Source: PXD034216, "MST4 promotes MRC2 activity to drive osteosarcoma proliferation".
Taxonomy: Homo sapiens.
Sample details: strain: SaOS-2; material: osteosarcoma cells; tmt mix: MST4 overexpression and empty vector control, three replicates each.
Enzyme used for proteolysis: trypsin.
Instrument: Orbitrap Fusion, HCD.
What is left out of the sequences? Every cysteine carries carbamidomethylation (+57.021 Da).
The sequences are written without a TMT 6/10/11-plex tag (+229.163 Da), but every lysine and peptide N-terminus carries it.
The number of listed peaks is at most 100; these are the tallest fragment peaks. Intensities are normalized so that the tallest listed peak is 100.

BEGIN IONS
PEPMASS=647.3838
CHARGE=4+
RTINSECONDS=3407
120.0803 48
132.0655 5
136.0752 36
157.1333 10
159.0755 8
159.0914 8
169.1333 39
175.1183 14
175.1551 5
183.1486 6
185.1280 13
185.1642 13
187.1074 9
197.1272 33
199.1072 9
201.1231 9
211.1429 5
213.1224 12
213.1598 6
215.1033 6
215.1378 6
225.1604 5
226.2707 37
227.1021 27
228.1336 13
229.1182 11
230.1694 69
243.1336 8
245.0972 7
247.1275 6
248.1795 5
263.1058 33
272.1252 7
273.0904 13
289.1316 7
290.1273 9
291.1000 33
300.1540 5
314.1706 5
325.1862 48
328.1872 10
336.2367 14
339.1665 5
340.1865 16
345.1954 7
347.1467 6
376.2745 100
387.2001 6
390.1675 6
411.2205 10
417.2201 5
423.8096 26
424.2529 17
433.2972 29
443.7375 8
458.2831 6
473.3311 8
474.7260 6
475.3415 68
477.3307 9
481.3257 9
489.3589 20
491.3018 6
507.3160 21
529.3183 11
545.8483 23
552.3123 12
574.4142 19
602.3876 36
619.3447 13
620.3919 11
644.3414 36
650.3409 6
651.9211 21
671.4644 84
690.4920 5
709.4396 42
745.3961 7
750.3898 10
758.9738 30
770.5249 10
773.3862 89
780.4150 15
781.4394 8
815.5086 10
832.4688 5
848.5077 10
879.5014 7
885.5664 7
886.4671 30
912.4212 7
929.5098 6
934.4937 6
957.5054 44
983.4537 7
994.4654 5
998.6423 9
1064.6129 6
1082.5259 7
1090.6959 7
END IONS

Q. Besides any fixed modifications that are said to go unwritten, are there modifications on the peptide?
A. None.

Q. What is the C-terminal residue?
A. Lysine, i.e. K.

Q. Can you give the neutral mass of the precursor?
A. 2585.506 Da, obtained as 4 × (m/z − 1.00728).

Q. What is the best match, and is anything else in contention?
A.
- DLADELALVDVIEDKLK	almost certain, 99%

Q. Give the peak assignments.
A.
230.1694,cleaved tag
300.1540,internal-LAD
314.1706,internal-ELA
328.1872,internal-LVD
345.1954,b_1+
376.2745,y_1+
423.8096,y_3++
458.2831,b_2+
481.3257,y_4++
489.3589,y_2+
529.3183,b_3+
545.8483,y_5++
602.3876,y_6++
644.3414,b_4+
651.9211,y_7++
709.4396,y_8++
745.3961,a_5+
758.9738,y_9++
773.3862,b_5+
815.5086,y_10++
886.4671,b_6+
929.5098,a_7+
957.5054,b_7+
1090.6959,y_5+

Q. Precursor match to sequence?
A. Theory gives m/z 647.3857; the error is then -2.9 ppm.

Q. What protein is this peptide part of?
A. L-lactate dehydrogenase A chain (LDHA, P00338), residues 43 to 59.

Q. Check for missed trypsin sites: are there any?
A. 1 (after K15).

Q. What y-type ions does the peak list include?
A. y1, y2, y3, y4, y5, y6, y7, y8, y9 and y10.